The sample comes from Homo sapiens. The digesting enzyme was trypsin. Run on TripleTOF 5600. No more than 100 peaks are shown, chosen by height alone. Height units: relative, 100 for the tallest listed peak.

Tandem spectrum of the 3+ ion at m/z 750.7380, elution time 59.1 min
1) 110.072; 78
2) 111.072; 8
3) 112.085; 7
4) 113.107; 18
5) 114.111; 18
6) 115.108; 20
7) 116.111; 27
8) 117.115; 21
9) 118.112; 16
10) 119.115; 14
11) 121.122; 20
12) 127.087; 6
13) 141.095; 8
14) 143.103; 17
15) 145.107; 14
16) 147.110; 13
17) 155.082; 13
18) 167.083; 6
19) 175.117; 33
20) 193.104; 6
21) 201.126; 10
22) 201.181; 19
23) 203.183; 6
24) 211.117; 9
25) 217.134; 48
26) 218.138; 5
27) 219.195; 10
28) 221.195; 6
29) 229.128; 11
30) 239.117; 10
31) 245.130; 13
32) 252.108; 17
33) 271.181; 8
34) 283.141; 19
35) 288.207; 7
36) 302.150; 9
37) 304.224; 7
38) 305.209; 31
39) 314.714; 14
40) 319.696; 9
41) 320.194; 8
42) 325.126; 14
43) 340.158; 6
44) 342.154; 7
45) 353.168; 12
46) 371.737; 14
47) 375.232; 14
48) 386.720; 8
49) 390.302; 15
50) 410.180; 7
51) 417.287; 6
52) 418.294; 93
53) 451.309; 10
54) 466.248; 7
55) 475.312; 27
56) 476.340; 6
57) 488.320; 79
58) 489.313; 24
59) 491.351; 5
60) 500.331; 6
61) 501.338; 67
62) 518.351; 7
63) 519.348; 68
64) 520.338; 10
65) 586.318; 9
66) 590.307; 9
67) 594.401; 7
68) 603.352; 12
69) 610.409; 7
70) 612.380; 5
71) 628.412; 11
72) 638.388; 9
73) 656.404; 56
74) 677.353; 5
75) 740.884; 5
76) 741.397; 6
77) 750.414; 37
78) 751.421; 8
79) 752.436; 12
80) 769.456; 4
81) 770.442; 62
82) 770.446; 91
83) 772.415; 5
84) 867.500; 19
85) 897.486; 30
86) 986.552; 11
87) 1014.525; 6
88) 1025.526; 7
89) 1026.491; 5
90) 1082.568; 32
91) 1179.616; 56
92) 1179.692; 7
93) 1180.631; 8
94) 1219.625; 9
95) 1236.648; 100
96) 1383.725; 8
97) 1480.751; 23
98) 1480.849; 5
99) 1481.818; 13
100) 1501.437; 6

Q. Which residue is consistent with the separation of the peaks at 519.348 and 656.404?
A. Observed 137.056, residue mass 137.059, matched to histidine (H).

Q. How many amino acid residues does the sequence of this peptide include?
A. The peptide is 17 residues long.

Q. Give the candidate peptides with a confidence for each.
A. (itraq8)-ITHNPFGPGQFFDLSIR, confident

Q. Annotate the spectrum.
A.
immonium H 110.072
tag reporter 113.107
tag reporter 114.111
tag reporter 115.108
tag reporter 116.111
tag reporter 117.115
tag reporter 118.112
tag reporter 119.115
tag reporter 121.122
int GP-CO 127.087
int GP 155.082
y1 175.117
int PF-CO 217.134
int PF-CO M+1 218.138
int PF 245.130
int HN 252.108
y2-NH3 271.181
int PGQ 283.141
y2 288.207
int PFG 302.150
b3-H2O++ 319.696
y3 375.232
a1 390.302
b1 418.294
y4 488.320
a2 491.351
b2-H2O 501.338
b2 519.348
y5-NH3 586.318
y10++ 590.307
y5 603.352
a3 628.412
b3-H2O 638.388
b3 656.404
b10++ 677.353
y13++ 740.884
b4-H2O 752.436
b4 770.446
b5 867.500
y7 897.486
y8 1025.526
y9 1082.568
y10 1179.616
y11-NH3 1219.625
y11 1236.648
y12 1383.725
y13 1480.751